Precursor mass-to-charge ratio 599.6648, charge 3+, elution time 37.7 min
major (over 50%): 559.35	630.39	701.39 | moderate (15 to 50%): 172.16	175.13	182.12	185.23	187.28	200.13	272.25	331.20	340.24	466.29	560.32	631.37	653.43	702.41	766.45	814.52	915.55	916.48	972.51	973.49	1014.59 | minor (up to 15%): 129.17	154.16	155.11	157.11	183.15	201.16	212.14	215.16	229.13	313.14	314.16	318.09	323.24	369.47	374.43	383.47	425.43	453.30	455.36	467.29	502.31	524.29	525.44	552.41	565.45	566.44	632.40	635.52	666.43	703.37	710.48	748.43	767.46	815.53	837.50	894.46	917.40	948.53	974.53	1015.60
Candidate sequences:
* QAMPNKLVTIAAGNNVR - 0.99
Modifications: none; Molecular formula: C76H133N25O23S; Calculated monoisotopic mass: 1795.9727 Da; Mass error: -0.1 ppm; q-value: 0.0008; Observed mass: 1795.973 Da; Order not shown by the fragments: Q1-A2, P4-L7, N14-V16
Fragment ions: y1-H2O at 157.11 | a2 at 172.16 | y1 at 175.13 | b2-H2O at 182.12 | b2 at 200.13 | b3-H2O at 313.14 | b3 at 331.20 | y4 at 502.31 | b5-H2O at 524.29 | y5 at 559.35 | y5 isotope at 560.32 | y6 at 630.39 | y6 isotope at 631.37 | y7 at 701.39 | y7 isotope at 702.41 | b7-NH3 at 766.45 | y8 at 814.52 | y8 isotope at 815.53 | y9 at 915.55 | y9 isotope at 916.48 | y10 at 1014.59

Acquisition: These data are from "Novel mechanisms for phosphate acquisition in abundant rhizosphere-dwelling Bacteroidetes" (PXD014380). Source species: Flavobacterium sp. 316. Conditions of this sample: strain: DSM2064 (UW101); treatment: phosphate replete; dose: 1.4 mM KH2PO4; medium: Minimal A medium with glucose. Cleavage enzyme: trypsin. Recorded on Orbitrap Fusion ETD. MS2 resolution: low (0.5 m/z tolerance).